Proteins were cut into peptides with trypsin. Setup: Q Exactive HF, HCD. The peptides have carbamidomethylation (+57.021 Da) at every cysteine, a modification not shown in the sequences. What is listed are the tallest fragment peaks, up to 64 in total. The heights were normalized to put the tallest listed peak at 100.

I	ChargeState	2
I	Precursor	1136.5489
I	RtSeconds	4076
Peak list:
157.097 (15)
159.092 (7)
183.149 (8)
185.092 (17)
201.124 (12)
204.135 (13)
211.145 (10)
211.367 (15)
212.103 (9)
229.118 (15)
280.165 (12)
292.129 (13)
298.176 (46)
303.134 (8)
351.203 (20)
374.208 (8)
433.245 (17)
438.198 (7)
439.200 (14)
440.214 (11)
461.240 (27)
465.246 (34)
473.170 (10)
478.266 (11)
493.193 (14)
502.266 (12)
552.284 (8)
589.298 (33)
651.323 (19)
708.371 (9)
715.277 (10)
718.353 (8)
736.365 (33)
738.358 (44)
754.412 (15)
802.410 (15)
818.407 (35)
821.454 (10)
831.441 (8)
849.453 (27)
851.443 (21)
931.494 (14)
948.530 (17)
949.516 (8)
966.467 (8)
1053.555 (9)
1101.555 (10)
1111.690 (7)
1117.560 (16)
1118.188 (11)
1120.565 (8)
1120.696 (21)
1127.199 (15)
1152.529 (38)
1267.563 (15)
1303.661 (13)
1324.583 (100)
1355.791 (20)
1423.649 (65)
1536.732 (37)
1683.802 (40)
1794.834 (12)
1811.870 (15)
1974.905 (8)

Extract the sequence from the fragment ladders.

The 2+ precursor at m/z 1136.5489 corresponds to a neutral mass of 2271.083 Da.

y series from the C-terminal end, starting value H2O + H+ (19.018):
y2 204.135: +185.117 = perhaps G + K (order unknown)
y3 351.203: +147.068 = F
y4 465.246: +114.043 = N
y5 651.323: +186.077 = W
y6 738.358: +87.035 = S
y7 851.443: +113.085 = L/I
y8 966.467: +115.024 = D
y ion 1152.529: +186.062 = perhaps W, or A + D, or E + G (order unknown)
y ion 1267.563: +115.034 = D
y ion 1324.583: +57.020 = G
y ion 1423.649: +99.066 = V
y ion 1536.732: +113.083 = L/I
y ion 1683.802: +147.070 = F
y ion 1811.870: +128.068 = Q
Beyond the last y ion, up to the whole peptide (MH+): 460.22 = residues left unassigned

b ladder (N-terminus first), start = proton (1.007):
b2 185.092: +184.085 = perhaps P + S (order unknown)
b3 298.176: +113.084 = L/I
b4 461.240: +163.064 = Y
b5 589.298: +128.058 = Q
b6 736.365: +147.067 = F
b7 849.453: +113.088 = L/I
b ion 1120.565: +271.112 = perhaps D + R (order unknown)

Reading, N- to C-terminus: {184.085}LYQFLVGD{186.062}DLSWNF{185.117} (unresolved stretches are given as masses). L is written for L/I.

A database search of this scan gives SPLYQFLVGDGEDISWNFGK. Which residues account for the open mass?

Gap 184.085 -> SP (184.085)
Gap 186.062 -> GE (186.064)
Gap 185.117 -> GK (185.116)
Whole peptide: calculated 2271.085 Da, measured 2271.083.

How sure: confident
Peak identities: a2 at 157.097; imm. W at 159.092; int(PL-CO) at 183.149; b2 at 185.092; int(IS) at 201.124; y2 at 204.135; int(PL) at 211.145; int(DI) at 229.118; b3-H2O at 280.165; int(YQ) at 292.129; b3 at 298.176; y3 at 351.203; int(PLY) at 374.208; a4 at 433.245; int(YQF) at 439.200; b4 at 461.240; y4 at 465.246; int(PLYQ) at 502.266; int(LYQF) at 552.284; b5 at 589.298; y5 at 651.323; a6 at 708.371; b6-H2O at 718.353; b6 at 736.365; y6 at 738.358; a7 at 821.454; b7-H2O at 831.441; b7 at 849.453; y7 at 851.443; b8-NH3 at 931.494; y8 at 966.467; b10 at 1120.565; y10 at 1152.529; y11 at 1267.563; y12 at 1324.583; y13 at 1423.649; y14 at 1536.732; y15 at 1683.802; y16-NH3 at 1794.834; y16 at 1811.870; y17 at 1974.905